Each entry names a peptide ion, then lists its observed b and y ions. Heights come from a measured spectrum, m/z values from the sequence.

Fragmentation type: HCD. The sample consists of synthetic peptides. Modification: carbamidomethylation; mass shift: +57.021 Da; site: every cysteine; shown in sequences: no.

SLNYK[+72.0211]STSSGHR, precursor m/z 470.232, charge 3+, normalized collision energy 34
mz 156.593 | relInt 0.006 | id y2^2+
mz 175.119 | relInt 0.214 | id y1
mz 185.103 | relInt 0.012 | id y3^2+
mz 201.123 | relInt 0.230 | id b2
mz 228.619 | relInt 0.024 | id y4^2+
mz 272.135 | relInt 0.027 | id y5^2+
mz 312.178 | relInt 0.054 | id y2
mz 315.166 | relInt 0.082 | id b3
mz 322.659 | relInt 0.018 | id y6^2+
mz 366.175 | relInt 0.027 | id y7^2+
mz 369.199 | relInt 0.130 | id y3
mz 456.231 | relInt 0.263 | id y4
mz 466.233 | relInt 0.118 | id y8^2+
mz 478.230 | relInt 0.218 | id b4
mz 543.263 | relInt 0.413 | id y5
mz 547.765 | relInt 0.058 | id y9^2+
mz 604.786 | relInt 0.025 | id y10^2+
mz 644.311 | relInt 0.316 | id y6
mz 678.346 | relInt 0.009 | id b5
mz 731.343 | relInt 1.000 | id y7
mz 931.459 | relInt 0.424 | id y8
mz 1094.522 | relInt 0.017 | id y9

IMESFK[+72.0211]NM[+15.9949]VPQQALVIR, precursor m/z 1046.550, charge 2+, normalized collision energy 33
mz 175.119 | relInt 0.114 | id y1
mz 245.132 | relInt 0.072 | id b2
mz 288.203 | relInt 0.088 | id y2
mz 374.174 | relInt 0.029 | id b3
mz 387.271 | relInt 0.072 | id y3
mz 461.206 | relInt 0.017 | id b4
mz 500.355 | relInt 0.054 | id y4
mz 571.393 | relInt 0.072 | id y5
mz 699.451 | relInt 0.041 | id y6
mz 827.510 | relInt 0.021 | id y7
mz 924.488 | relInt 0.011 | id y15^2+
mz 924.562 | relInt 1.000 | id y8
mz 1023.631 | relInt 0.212 | id y9
mz 1069.469 | relInt 0.029 | id b8
mz 1170.666 | relInt 0.050 | id y10
mz 1284.709 | relInt 0.120 | id y11
mz 1484.825 | relInt 0.044 | id y12
mz 1631.894 | relInt 0.011 | id y13

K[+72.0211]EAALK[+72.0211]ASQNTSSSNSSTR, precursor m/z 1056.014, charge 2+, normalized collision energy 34
mz 175.119 | relInt 0.135 | id y1
mz 330.166 | relInt 0.315 | id b2
mz 363.199 | relInt 0.100 | id y3
mz 401.203 | relInt 0.771 | id b3
mz 472.240 | relInt 0.325 | id b4
mz 564.274 | relInt 0.108 | id y5
mz 585.324 | relInt 0.146 | id b5
mz 651.306 | relInt 0.095 | id y6
mz 738.338 | relInt 0.116 | id y7
mz 825.370 | relInt 0.253 | id y8
mz 926.417 | relInt 0.115 | id y9
mz 1040.460 | relInt 0.274 | id y10
mz 1168.519 | relInt 0.240 | id y11
mz 1255.551 | relInt 0.684 | id y12
mz 1326.588 | relInt 1.000 | id y13
mz 1526.704 | relInt 0.510 | id y14
mz 1639.788 | relInt 0.233 | id y15
mz 1781.862 | relInt 0.146 | id y17

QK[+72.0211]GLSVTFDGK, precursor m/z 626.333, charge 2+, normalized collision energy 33
mz 147.113 | relInt 0.714 | id y1
mz 204.134 | relInt 0.673 | id y2
mz 319.161 | relInt 0.292 | id y3
mz 329.182 | relInt 0.157 | id b2
mz 377.193 | relInt 1.000 | id y7^2+
mz 386.203 | relInt 0.064 | id b3
mz 466.230 | relInt 0.245 | id y4
mz 567.277 | relInt 0.528 | id y5
mz 666.346 | relInt 0.122 | id y6
mz 753.378 | relInt 0.260 | id y7
mz 923.483 | relInt 0.206 | id y9

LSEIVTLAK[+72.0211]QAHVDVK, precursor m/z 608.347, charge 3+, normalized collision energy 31
mz 147.113 | relInt 0.630 | id y1
mz 201.123 | relInt 0.812 | id b2
mz 246.181 | relInt 0.940 | id y2
mz 330.166 | relInt 1.000 | id b3
mz 361.208 | relInt 0.257 | id y3
mz 398.719 | relInt 0.006 | id y7^2+
mz 443.250 | relInt 0.214 | id b4
mz 460.277 | relInt 0.177 | id y4
mz 498.777 | relInt 0.107 | id y8^2+
mz 534.296 | relInt 0.371 | id y9^2+
mz 578.335 | relInt 0.013 | id b10^2+
mz 590.838 | relInt 0.195 | id y10^2+
mz 597.336 | relInt 0.296 | id y5
mz 641.362 | relInt 0.356 | id y11^2+
mz 668.373 | relInt 0.312 | id y6
mz 682.383 | relInt 0.055 | id b12^2+
mz 690.896 | relInt 0.331 | id y12^2+
mz 796.431 | relInt 0.318 | id y7
mz 811.959 | relInt 0.093 | id y14^2+
mz 827.487 | relInt 0.008 | id b8
mz 855.475 | relInt 0.214 | id y15^2+
mz 996.547 | relInt 0.373 | id y8
mz 1027.603 | relInt 0.003 | id b9
mz 1067.584 | relInt 0.375 | id y9
mz 1180.668 | relInt 0.078 | id y10
mz 1281.716 | relInt 0.370 | id y11
mz 1380.785 | relInt 0.043 | id y12
mz 1493.869 | relInt 0.023 | id y13